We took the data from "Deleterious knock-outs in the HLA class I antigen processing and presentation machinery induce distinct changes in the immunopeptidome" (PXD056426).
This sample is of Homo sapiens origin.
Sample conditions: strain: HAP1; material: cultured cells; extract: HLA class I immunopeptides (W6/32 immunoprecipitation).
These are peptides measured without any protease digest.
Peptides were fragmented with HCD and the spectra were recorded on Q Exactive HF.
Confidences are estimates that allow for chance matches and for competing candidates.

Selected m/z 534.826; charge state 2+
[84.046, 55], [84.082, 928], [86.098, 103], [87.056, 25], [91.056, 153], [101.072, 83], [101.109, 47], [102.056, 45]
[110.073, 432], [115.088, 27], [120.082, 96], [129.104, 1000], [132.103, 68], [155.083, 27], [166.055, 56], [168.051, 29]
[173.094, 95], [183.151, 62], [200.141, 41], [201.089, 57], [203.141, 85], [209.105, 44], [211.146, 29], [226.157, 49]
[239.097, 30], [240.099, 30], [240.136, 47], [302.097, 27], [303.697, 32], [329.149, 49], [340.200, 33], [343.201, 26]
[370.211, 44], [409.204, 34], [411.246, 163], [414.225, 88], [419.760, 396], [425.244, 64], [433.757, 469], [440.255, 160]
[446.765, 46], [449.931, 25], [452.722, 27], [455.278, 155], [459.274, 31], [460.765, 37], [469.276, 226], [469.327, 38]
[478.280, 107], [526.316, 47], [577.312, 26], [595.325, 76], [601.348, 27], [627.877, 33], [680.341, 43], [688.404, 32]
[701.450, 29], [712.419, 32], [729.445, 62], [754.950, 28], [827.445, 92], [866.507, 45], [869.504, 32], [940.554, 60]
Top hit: KAIRPYHAL - secure, 99%
Modified residues: none | Elemental formula: C50H81N15O11 | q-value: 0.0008 | Measured neutral mass: 1067.637 Da | Order not shown by the fragments: K1-A2, I3-R4, P5-Y6
Peak identities: 84.082 immonium K-NH3; 86.098 immonium L/I; 101.109 a1; 110.073 immonium H; 132.103 y1; 200.141 b2; 203.141 y2; 340.200 y3; 425.244 b7-NH3 2+; 433.757 b7 2+; 460.765 b8-NH3 2+; 469.276 b8 2+; 469.327 b4; 526.316 p-NH3 2+; 701.450 a6; 712.419 b6-NH3; 729.445 b6; 866.507 b7; 869.504 y7